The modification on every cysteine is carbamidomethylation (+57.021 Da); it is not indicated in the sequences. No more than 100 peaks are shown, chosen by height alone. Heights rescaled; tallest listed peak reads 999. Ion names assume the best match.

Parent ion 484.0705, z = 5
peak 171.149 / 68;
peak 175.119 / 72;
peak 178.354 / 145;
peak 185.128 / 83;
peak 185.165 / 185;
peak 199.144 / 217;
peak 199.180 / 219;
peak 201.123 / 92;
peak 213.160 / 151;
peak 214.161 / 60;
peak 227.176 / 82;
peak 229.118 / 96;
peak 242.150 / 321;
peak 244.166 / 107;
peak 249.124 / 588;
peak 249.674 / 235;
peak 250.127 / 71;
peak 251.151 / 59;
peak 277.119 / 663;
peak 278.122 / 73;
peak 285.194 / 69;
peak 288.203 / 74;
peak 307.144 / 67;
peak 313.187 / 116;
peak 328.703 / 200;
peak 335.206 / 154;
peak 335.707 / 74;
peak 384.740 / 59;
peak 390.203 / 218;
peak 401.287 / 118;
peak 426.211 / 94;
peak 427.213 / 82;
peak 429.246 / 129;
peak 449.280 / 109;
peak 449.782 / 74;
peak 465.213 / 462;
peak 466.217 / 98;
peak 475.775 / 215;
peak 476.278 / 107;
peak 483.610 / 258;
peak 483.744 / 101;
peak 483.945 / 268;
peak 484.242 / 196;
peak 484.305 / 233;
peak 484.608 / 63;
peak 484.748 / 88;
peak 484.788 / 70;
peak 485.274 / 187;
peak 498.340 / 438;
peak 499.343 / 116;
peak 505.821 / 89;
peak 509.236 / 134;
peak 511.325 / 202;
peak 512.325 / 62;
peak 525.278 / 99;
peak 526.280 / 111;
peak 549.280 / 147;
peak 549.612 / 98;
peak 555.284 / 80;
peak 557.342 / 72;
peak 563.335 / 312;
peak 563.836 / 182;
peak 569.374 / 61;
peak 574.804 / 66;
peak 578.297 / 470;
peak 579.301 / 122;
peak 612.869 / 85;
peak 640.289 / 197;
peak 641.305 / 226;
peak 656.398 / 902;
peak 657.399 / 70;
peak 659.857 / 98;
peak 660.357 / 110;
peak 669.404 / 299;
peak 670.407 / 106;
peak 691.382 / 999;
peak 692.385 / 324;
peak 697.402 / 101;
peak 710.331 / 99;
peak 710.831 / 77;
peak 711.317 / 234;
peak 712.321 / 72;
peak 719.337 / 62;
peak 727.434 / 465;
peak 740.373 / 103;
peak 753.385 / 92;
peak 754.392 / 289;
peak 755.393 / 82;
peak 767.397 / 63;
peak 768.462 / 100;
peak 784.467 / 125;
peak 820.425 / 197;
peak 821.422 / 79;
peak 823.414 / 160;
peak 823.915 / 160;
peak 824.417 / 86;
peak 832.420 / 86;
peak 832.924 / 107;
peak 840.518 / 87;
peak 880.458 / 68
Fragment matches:
y1 +R 175.119
y2 +I 288.203
y3 +L 401.287
y4 +P 498.340
y4++ 249.674
y5 +A 569.374
y5++ 285.194
b2 +II 227.176
b13++ 740.373
b15++ +PS 832.420
b15+++ 555.284
b15-H2O++ 823.414
a2 199.180
y4 iso1 499.343
b15-H2O++ iso1 823.915
b15-H2O++ iso2 824.417
b15++ iso1 832.924
Interpretation: IISDHIQNHIHNGPSLAAPLIR, high
Modified residues: none; Monoisotopic mass: 2415.3135 Da; Precursor mass error: +1.1 ppm; Share of listed intensity explained: 13%; Cleavages seen: 8 of 21; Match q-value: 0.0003; Observed mass: 2415.316 Da

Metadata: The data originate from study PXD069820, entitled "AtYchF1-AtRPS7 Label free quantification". organism=Arabidopsis thaliana. The sample: material: whole seedlings; time: 11 days old. The protease here was trypsin. Setup: Orbitrap Fusion Lumos, HCD.